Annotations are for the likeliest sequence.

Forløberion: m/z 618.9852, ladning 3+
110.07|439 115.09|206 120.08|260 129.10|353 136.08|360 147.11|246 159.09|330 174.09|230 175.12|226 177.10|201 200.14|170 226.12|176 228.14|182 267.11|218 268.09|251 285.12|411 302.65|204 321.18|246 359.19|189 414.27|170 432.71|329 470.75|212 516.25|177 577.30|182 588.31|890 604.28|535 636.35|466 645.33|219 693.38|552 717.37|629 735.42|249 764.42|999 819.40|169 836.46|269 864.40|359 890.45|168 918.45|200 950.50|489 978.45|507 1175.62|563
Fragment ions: 147.11 (y1 +K) | 321.18 (y3 +SS) | 636.35 (y6 +TTL) | 693.38 (y7 +G) | 764.42 (y8 +A) | 604.28 (b4) | 302.65 (b4^2) | 717.37 (b5 +L) | 359.19 (b5^2) | 864.40 (b6 +M(+15.99)) | 432.71 (b6^2) | 978.45 (b7 +N) | 129.10 (y1-H2O) | 177.10 (a1) | 200.14 (NI-CO internal) | 228.14 (NI internal) | 120.08 (Imm-F)
Sequence: (+57.02)-FRQDLM(+15.99)NIAGTTLSSK
Conf.: likely, 65%
Other possibilities: another sequence or form - long shot, 35%
Neutral mass: 1853.934 Da

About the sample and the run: Protease for the digest: trypsin. Tandem mass spectra were obtained by HCD.